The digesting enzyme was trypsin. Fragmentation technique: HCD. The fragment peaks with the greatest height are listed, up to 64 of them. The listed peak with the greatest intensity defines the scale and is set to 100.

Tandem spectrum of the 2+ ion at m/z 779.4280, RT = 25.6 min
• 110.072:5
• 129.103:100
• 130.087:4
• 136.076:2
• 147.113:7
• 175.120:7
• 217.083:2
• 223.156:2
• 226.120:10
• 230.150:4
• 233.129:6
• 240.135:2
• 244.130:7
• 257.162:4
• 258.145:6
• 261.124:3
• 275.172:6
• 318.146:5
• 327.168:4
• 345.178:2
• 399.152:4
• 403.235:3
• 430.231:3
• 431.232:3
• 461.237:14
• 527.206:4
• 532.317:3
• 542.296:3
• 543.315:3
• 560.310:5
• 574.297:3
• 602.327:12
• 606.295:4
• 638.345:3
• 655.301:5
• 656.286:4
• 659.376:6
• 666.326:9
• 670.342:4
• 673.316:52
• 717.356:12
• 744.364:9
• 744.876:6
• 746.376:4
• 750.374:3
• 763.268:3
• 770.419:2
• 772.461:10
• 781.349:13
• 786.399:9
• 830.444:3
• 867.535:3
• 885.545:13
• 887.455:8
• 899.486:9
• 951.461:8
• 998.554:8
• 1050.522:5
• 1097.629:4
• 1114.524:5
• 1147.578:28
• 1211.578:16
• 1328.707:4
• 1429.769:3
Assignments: 129.103 [y1-H2O], 130.087 [y1-NH3], 147.113 [y1], 226.120 [int GSV-H2O], 230.150 [b2], 244.130 [int GSV], 257.162 [y2-H2O], 258.145 [y2-NH3], 275.172 [y2], 399.152 [int PDGE], 461.237 [b5], 542.296 [b6-H2O], 560.310 [b6], 655.301 [y6-H2O], 656.286 [y6-NH3], 659.376 [b7], 673.316 [y6], 770.419 [precursor-H2O^2], 772.461 [b8], 786.399 [y7], 867.535 [b9-H2O], 885.545 [b9], 899.486 [y8], 998.554 [y9], 1097.629 [b11], 1328.707 [y13], 1429.769 [y14]
Proposed peptide: KTSGSVVLIPDGEQK [99%]
Modifications: none
Precursor mass error: +0.3 ppm
Explained intensity: 58%
Cleavages seen: 10 of 14
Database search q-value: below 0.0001
Neutral mass: 1556.841 Da
Stretches of unproven order: S3-S5, P10-D11, G12-E13